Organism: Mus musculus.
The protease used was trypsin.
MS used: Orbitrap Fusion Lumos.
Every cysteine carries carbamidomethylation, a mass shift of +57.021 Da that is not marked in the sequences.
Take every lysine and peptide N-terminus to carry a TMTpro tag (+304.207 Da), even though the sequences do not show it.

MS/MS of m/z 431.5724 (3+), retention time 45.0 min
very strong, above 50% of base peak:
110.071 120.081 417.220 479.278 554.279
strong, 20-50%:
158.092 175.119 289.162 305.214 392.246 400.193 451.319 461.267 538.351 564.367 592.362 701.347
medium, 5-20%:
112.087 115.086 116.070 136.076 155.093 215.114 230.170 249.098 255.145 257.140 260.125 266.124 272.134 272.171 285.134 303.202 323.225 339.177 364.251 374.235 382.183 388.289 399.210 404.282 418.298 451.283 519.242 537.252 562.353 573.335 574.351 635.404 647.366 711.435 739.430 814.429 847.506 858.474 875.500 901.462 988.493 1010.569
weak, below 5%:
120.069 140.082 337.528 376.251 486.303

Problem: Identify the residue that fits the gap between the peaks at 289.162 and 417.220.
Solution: The interval measures 128.058 and matches glutamine (Q), residue mass 128.059.

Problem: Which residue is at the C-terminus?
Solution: Arginine (R).

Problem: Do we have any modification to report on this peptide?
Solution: No modifications to list.

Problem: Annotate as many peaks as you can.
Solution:
m/z 175.119: y1 +R
m/z 289.162: y3 +GG
m/z 417.220: y4 +Q
m/z 554.279: y5 +H
m/z 701.347: y6 +F
m/z 814.429: y7 +L
m/z 901.462: y8 +S
m/z 392.246: b1 +S
m/z 479.278: b2 +S
m/z 592.362: b3 +L
m/z 739.430: b4 +F
m/z 158.092: y1-NH3
m/z 215.114: y2-NH3
m/z 272.134: y3-NH3
m/z 400.193: y4-NH3
m/z 537.252: y5-NH3
m/z 399.210: y7-NH3++
m/z 461.267: b2-H2O
m/z 574.351: b3-H2O
m/z 858.474: b5-H2O
m/z 364.251: a1
m/z 451.283: a2
m/z 564.367: a3
m/z 711.435: a4
m/z 257.140: internal-FH-CO
m/z 266.124: internal-HQ
m/z 285.134: internal-FH
m/z 110.071: imm. H
m/z 112.087: imm. R-NH3
m/z 120.081: imm. F
m/z 305.214: tag ion

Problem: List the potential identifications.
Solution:
* SSLFHQGGR (99%)

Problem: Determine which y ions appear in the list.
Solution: y1, y3, y4, y5, y6, y7 and y8.

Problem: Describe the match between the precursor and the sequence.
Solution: The m/z should be 431.5725 in theory, so the error is -0.3 ppm.

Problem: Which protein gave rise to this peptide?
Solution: Nucleoporin Nup43 (Nup43, P59235), residues 299 to 307.

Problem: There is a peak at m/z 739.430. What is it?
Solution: You are looking at b4 at m/z 739.430, which corresponds to the first 4 residues (SSLF), charge 1+.